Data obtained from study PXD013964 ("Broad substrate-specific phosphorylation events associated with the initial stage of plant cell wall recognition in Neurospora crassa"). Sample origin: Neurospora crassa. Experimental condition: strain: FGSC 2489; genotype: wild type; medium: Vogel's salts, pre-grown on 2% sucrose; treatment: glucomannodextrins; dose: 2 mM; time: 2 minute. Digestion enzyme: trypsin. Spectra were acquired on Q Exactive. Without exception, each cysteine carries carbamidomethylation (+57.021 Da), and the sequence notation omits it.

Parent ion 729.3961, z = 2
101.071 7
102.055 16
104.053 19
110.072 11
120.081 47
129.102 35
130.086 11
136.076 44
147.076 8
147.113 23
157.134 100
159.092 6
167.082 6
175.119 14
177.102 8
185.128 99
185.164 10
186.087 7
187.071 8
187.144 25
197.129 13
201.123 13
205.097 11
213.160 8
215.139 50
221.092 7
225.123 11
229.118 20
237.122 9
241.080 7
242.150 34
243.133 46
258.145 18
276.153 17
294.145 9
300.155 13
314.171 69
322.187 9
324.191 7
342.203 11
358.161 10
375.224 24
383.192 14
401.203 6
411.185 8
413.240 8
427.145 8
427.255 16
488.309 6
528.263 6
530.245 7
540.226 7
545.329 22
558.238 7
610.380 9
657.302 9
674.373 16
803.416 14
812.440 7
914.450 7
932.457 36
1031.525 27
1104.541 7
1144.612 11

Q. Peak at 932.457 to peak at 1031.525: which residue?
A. Measured gap 99.068 versus residue mass 99.068: a match to valine (V).

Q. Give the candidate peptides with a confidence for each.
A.
1. ALELVEEEGLVEK (confidence 0.90)

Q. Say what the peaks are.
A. 147.11 y1 | 276.15 y2 | 375.22 y3 | 488.31 y4 | 545.33 y5 | 674.37 y6 | 803.42 y7 | 932.46 y8 | 1031.53 y9 | 1144.61 y10 | 185.13 b2 | 314.17 b3 | 427.26 b4 | 129.10 y1-H2O | 130.09 y1-NH3 | 258.15 y2-H2O | 914.45 y8-H2O | 157.13 a2 | 185.16 int. LV-CO | 187.07 int. EG | 201.12 int. VE-CO | 213.16 int. LV | 215.14 int. LE-CO | 225.12 int. LE-H2O | 229.12 int. VE | 243.13 int. LE | 300.16 int. EGL | 324.19 int. ELV-H2O | 342.20 int. ELV | 358.16 int. VEE | 102.06 imm. E

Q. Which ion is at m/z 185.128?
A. The peak at m/z 185.128 comes from b2, that is, the first 2 residues (AL), charge 1+.